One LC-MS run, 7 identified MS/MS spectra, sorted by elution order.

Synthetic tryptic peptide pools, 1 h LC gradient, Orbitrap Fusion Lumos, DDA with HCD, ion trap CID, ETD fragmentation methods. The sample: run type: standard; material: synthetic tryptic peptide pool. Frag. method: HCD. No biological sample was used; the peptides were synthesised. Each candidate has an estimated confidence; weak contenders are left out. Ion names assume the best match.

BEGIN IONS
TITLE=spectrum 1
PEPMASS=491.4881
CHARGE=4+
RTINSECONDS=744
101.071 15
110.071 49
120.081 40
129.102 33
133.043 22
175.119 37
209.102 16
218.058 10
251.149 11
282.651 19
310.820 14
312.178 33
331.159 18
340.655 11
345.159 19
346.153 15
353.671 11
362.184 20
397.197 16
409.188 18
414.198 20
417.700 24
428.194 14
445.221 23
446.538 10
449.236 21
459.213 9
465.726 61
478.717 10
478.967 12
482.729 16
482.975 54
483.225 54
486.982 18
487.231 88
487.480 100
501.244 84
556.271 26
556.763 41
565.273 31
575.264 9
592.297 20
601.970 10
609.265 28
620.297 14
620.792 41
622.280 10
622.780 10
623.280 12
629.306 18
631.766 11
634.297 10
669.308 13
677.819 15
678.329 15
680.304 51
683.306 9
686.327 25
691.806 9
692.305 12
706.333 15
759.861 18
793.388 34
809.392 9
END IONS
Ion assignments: 175.119 (y(1)), 312.178 (y(2)), 449.236 (y(3)), 609.265 (y(4)), 680.304 (y(5)), 340.655 (y(5)^2), 793.388 (y(6)), 397.197 (y(6)^2), 465.726 (y(7)^2), 310.820 (y(7)^3), 501.244 (y(8)^2), 565.273 (y(9)^2), 629.306 (y(10)^2), 686.327 (y(11)^2), 759.861 (y(12)^2), 809.392 (y(13)^2), 218.058 (b(2)), 346.153 (b(3)), 445.221 (b(4)), 706.333 (b(6)), 353.671 (b(6)^2), 417.700 (b(7)^2), 556.763 (y(9)-NH3^2), 620.792 (y(10)-NH3^2), 428.194 (b(4)-NH3), 575.264 (b(5)-NH3), 345.159 (b(6)-NH3^2), 409.188 (b(7)-NH3^2), 133.043 (a(1)), 678.329 (a(6)), 486.982 (prec-H2O^4), 487.231 (prec-NH3^4), 209.102 (internal AH), 251.149 (internal HL), 101.071 (Imm-Q), 110.071 (Imm-H), 120.081 (Imm-F), 487.480 (prec-NH3^4 iso1)
Ranked matches:
* C(cam)GKVFNQQAHLAC(cam)HHR (confidence 0.99)
Calculated monoisotopic mass: 1961.9213 Da

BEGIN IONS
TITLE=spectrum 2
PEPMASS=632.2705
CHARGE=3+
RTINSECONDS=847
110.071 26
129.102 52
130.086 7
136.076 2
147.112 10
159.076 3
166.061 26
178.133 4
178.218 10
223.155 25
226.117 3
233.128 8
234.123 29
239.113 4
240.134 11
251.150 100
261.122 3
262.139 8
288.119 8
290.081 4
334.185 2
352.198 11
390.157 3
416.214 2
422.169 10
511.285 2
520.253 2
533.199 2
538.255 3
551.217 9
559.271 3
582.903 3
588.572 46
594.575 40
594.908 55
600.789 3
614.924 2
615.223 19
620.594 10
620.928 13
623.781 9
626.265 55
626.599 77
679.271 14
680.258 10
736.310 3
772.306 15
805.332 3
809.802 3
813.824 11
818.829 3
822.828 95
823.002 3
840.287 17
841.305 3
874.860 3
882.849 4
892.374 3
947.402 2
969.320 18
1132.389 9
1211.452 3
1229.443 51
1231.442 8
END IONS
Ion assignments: 147.112 (y(1)), 262.139 (y(2)), 422.169 (y(3)), 551.217 (y(4)), 680.258 (y(5)), 840.287 (y(6)), 679.271 (y(10)^2), 772.306 (y(12)^2), 822.828 (y(13)^2), 594.575 (y(14)^3), 251.150 (b(2)), 352.198 (b(3)), 538.255 (b(5)), 129.102 (y(1)-H2O), 130.086 (y(1)-NH3), 533.199 (y(4)-H2O), 813.824 (y(13)-H2O^2), 882.849 (y(14)-NH3^2), 334.185 (b(3)-H2O), 520.253 (b(5)-H2O), 223.155 (a(2)), 626.265 (prec-H2O^3), 626.599 (prec-NH3^3), 159.076 (internal TG), 233.128 (internal PY-CO), 239.113 (internal HT), 261.122 (internal PY), 288.119 (internal TGE), 290.081 (internal C(cam)E), 110.071 (Imm-H), 136.076 (Imm-Y), 594.908 (y(14)^3 iso1)
Ranked matches:
* IHTGEEPYKC(cam)EEC(cam)DK (confidence 0.99)
Calculated monoisotopic mass: 1893.7873 Da

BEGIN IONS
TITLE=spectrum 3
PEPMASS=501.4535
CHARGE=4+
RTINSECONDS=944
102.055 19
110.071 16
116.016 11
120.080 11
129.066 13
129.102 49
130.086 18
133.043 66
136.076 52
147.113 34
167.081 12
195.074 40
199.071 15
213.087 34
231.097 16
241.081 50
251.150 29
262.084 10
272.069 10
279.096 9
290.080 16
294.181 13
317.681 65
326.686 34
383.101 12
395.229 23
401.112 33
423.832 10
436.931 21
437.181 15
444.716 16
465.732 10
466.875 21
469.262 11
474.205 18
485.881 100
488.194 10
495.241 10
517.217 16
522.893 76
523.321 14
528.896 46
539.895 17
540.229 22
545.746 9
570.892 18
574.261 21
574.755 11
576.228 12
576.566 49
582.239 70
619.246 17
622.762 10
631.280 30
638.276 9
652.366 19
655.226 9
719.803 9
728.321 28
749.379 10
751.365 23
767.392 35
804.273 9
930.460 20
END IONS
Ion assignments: 147.113 (y(1)), 294.181 (y(2)), 395.229 (y(3)), 523.321 (y(4)), 652.366 (y(5)), 326.686 (y(5)^2), 767.392 (y(6)), 930.460 (y(7)), 465.732 (y(7)^2), 545.746 (y(8)^2), 574.261 (y(9)^2), 631.280 (y(10)^2), 466.875 (y(11)^3), 728.321 (y(12)^2), 485.881 (y(12)^3), 528.896 (y(13)^3), 582.239 (y(14)^3), 436.931 (y(14)^4), 129.102 (y(1)-H2O), 130.086 (y(1)-NH3), 317.681 (y(5)-H2O^2), 749.379 (y(6)-H2O), 622.762 (y(10)-NH3^2), 719.803 (y(12)-NH3^2), 241.081 (b(2)-H2O), 401.112 (b(3)-H2O), 102.055 (a(1)), 231.097 (a(2)), 262.084 (internal EC(cam)-CO), 272.069 (internal EC(cam)-H2O), 279.096 (internal YD), 290.080 (internal EC(cam)), 110.071 (Imm-H), 120.080 (Imm-F), 133.043 (Imm-C(cam)), 136.076 (Imm-Y), 437.181 (y(14)^4 iso1), 574.755 (y(9)^2 iso1)
Ranked matches:
* EEC(cam)EGHNGC(cam)YDEKTFK (confidence 0.99)
Calculated monoisotopic mass: 2001.7833 Da

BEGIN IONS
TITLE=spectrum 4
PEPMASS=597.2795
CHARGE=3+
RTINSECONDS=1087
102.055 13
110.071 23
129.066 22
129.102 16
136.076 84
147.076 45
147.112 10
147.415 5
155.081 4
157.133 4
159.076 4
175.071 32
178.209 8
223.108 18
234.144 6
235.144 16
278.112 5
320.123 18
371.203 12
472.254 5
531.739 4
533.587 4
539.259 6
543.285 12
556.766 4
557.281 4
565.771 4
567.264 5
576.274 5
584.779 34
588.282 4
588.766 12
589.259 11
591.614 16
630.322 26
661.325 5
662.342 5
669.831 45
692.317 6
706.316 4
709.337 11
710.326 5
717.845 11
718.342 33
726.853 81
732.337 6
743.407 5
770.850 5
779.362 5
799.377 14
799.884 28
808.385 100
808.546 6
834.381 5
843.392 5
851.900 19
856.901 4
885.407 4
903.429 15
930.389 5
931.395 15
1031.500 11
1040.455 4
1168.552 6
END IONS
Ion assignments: 147.112 (y(1)), 234.144 (y(2)), 371.203 (y(3)), 472.254 (y(4)), 543.285 (y(5)), 630.322 (y(6)), 743.407 (y(7)), 903.429 (y(8)), 1031.500 (y(9)), 1168.552 (y(10)), 584.779 (y(10)^2), 669.831 (y(12)^2), 726.853 (y(13)^2), 808.385 (y(14)^2), 539.259 (y(14)^3), 851.900 (y(15)^2), 175.071 (b(2)), 710.326 (b(13)^2), 129.102 (y(1)-H2O), 576.274 (y(10)-NH3^2), 661.325 (y(12)-NH3^2), 717.845 (y(13)-H2O^2), 718.342 (y(13)-NH3^2), 799.377 (y(14)-H2O^2), 843.392 (y(15)-NH3^2), 320.123 (b(3)-H2O), 147.076 (a(2)), 159.076 (internal SA), 278.112 (internal YN), 110.071 (Imm-H), 136.076 (Imm-Y)
Ranked matches:
* SSYNGLHQC(cam)LSATHSK (confidence 0.99)
Calculated monoisotopic mass: 1788.8213 Da

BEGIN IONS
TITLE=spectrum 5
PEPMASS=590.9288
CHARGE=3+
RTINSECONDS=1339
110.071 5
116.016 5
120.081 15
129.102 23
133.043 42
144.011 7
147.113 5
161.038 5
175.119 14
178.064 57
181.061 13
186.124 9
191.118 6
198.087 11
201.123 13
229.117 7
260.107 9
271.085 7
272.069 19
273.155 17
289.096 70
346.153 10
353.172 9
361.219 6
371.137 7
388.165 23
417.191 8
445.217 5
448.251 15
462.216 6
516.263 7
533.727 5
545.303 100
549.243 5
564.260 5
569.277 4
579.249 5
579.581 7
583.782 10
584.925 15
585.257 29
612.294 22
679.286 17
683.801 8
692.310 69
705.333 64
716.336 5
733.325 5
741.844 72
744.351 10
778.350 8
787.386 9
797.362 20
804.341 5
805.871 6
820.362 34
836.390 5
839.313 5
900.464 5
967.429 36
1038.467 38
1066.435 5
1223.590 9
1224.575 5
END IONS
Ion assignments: 175.119 (y(1)), 361.219 (y(3)), 448.251 (y(4)), 545.303 (y(5)), 273.155 (y(5)^2), 705.333 (y(6)), 353.172 (y(6)^2), 820.362 (y(7)), 967.429 (y(8)), 1038.467 (y(9)), 583.782 (y(10)^2), 1223.590 (y(11)), 612.294 (y(11)^2), 692.310 (y(12)^2), 741.844 (y(13)^2), 805.871 (y(14)^2), 289.096 (b(2)), 388.165 (b(3)), 804.341 (b(7)), 1066.435 (b(9)), 533.727 (b(9)^2), 683.801 (y(12)-NH3^2), 797.362 (y(14)-NH3^2), 271.085 (b(2)-H2O), 272.069 (b(2)-NH3), 371.137 (b(3)-NH3), 133.043 (a(1)), 584.925 (prec-H2O^3), 585.257 (prec-NH3^3), 186.124 (internal GK), 260.107 (internal VC(cam)), 346.153 (internal C(cam)GK), 417.191 (internal C(cam)GKA), 445.217 (internal VC(cam)GK), 120.081 (Imm-F), 1224.575 (y(11) iso1)
Ranked matches:
* C(cam)QVC(cam)GKAFDC(cam)PSSVR (confidence 0.99)
Calculated monoisotopic mass: 1769.7647 Da

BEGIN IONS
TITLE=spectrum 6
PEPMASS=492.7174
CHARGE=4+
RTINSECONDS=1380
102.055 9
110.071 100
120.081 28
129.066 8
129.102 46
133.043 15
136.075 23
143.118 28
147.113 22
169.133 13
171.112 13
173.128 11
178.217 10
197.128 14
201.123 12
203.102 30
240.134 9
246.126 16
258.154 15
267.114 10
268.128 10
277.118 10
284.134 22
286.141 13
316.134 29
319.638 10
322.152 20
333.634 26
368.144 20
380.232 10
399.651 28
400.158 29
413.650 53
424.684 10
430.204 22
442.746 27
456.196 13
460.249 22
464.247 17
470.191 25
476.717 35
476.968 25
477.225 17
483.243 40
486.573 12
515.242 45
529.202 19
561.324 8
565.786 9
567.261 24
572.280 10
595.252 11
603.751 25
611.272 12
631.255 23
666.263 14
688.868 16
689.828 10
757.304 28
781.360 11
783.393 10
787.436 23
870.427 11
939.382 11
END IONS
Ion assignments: 322.152 (y(2)), 631.255 (y(5)), 316.134 (y(5)^2), 515.242 (y(9)^2), 400.158 (b(3)), 529.202 (b(4)), 666.263 (b(5)), 333.634 (b(5)^2), 413.650 (b(6)^2), 939.382 (b(7)), 470.191 (b(7)^2), 258.154 (y(2)-CH4SO), 430.204 (y(4)-CH4SO), 567.261 (y(5)-CH4SO), 284.134 (y(5)-CH4SO^2), 483.243 (y(9)-CH4SO^2), 603.751 (b(10)-H2O^2), 476.717 (prec-CH4SO^4), 268.128 (internal PST-H2O), 286.141 (internal PST), 102.055 (Imm-E), 110.071 (Imm-H), 120.081 (Imm-F), 133.043 (Imm-C(cam)), 476.968 (prec-CH4SO^4 iso1), 477.225 (prec-CH4SO^4 iso2)
Ranked matches:
* HFDEHC(cam)LPSTIHGDM(ox)R (confidence 0.90)
Calculated monoisotopic mass: 1966.8414 Da

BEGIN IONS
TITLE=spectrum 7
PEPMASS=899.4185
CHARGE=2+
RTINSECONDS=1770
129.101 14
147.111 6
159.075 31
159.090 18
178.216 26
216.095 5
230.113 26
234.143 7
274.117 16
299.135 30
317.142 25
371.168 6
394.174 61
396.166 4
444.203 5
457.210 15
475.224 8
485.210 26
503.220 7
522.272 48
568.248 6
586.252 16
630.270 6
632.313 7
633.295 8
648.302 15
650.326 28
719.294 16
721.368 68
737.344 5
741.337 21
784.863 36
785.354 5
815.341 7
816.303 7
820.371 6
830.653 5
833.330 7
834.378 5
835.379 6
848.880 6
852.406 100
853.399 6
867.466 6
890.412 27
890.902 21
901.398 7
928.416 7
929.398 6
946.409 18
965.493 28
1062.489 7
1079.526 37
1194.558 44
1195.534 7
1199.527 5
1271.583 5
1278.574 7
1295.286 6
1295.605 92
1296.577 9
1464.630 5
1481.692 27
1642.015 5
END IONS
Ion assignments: 147.111 (y(1)), 234.143 (y(2)), 394.174 (y(3)), 522.272 (y(4)), 650.326 (y(5)), 721.368 (y(6)), 852.406 (y(7)), 965.493 (y(8)), 1079.526 (y(9)), 1194.558 (y(10)), 1295.605 (y(11)), 648.302 (y(11)^2), 1481.692 (y(12)), 741.337 (y(12)^2), 784.863 (y(13)^2), 820.371 (y(14)^2), 848.880 (y(15)^2), 159.075 (b(2)), 230.113 (b(3)), 317.142 (b(4)), 503.220 (b(5)), 719.294 (b(7)), 833.330 (b(8)), 946.409 (b(9)), 129.101 (y(1)-H2O), 632.313 (y(5)-H2O), 633.295 (y(5)-NH3), 834.378 (y(7)-H2O), 835.379 (y(7)-NH3), 1062.489 (y(9)-NH3), 1278.574 (y(11)-NH3), 1464.630 (y(12)-NH3), 299.135 (b(4)-H2O), 485.210 (b(5)-H2O), 586.252 (b(6)-H2O), 815.341 (b(8)-H2O), 816.303 (b(8)-NH3), 928.416 (b(9)-H2O), 929.398 (b(9)-NH3), 475.224 (a(5)), 890.412 (prec-H2O^2), 890.902 (prec-NH3^2), 216.095 (internal GAS), 274.117 (internal SW), 444.203 (internal TDNI), 159.090 (Imm-W), 785.354 (y(13)^2 iso1), 853.399 (y(7) iso1)
Ranked matches:
* TGASWTDNIMAQKC(cam)SK (confidence 0.99)
Calculated monoisotopic mass: 1796.8186 Da